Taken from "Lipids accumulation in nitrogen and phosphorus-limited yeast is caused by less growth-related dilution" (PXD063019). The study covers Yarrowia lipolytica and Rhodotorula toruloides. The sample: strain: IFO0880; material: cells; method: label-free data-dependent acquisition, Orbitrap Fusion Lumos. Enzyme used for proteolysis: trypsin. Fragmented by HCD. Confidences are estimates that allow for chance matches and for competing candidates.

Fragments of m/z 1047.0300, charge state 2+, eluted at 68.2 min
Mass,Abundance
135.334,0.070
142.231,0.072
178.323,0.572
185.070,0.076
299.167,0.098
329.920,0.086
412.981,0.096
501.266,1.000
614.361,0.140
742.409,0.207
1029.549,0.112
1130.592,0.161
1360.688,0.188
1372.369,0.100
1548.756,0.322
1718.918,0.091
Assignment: VFQGLGMTETTSVGAIPAADK
Match confidence: 90%
PTMs: none | Elemental formula: C91H149N23O31S | Calculated mass: 2092.0511 Da | Bonds covered: 7 of 20 | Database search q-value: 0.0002 | Stretches of unproven order: V1-L5, G6-M7, T8-E9, T11-V13, G14-A15, P17-K21
Explained peaks: y5 = 501.266, y6 = 614.361, y8 = 742.409, y11 = 1029.549, y12 = 1130.592, y14 = 1360.688, y16 = 1548.756